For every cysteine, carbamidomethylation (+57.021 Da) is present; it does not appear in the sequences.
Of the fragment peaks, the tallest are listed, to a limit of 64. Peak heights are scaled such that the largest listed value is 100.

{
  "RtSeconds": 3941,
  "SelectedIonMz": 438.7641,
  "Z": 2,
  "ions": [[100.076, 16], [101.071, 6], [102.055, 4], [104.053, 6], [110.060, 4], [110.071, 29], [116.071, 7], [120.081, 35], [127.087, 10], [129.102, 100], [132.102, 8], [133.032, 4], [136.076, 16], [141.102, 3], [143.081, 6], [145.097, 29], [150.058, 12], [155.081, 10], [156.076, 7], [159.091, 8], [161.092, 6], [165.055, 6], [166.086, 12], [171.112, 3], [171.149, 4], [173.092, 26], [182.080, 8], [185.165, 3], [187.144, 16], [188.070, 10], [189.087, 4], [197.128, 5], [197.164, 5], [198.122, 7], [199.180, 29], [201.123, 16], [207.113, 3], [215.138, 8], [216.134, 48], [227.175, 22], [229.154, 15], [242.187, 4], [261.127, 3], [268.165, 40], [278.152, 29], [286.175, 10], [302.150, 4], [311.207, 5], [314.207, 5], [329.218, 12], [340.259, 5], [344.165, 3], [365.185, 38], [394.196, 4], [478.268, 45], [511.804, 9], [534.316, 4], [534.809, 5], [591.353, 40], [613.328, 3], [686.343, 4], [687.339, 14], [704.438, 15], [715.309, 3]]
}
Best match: ATIILSKM, probability 0.99
Intensity explained: 37% | Taxon: Homo sapiens | Neutral mass: 875.514 Da | Specificity: one end was not made by the enzyme | Residues whose order the peaks leave open: A1-T2
Fragment annotation: 104.053 [imm M], 145.097 [a2], 150.058 [y1], 155.081 [b2-H2O], 173.092 [b2], 261.127 [y2-NH3], 268.165 [b3-H2O], 278.152 [y2], 286.175 [b3], 311.207 [LSK-H2O internal], 314.207 [ILS internal], 329.218 [LSK internal], 340.259 [IIL internal], 365.185 [y3], 478.268 [y4], 591.353 [y5], 704.438 [y6]

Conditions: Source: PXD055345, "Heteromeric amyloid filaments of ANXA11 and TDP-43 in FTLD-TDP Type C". Sampled organism(s): Homo sapiens. Conditions of this sample: material: prefrontal cortex, sarkosyl-insoluble filament extract; clinical group: FTLD-TDP type C; extract: sarkosyl-insoluble, chymotrypsin digest; fraction: 1. The proteins had been digested by chymotrypsin. MS instrument: Q Exactive Plus | fragmentation: HCD.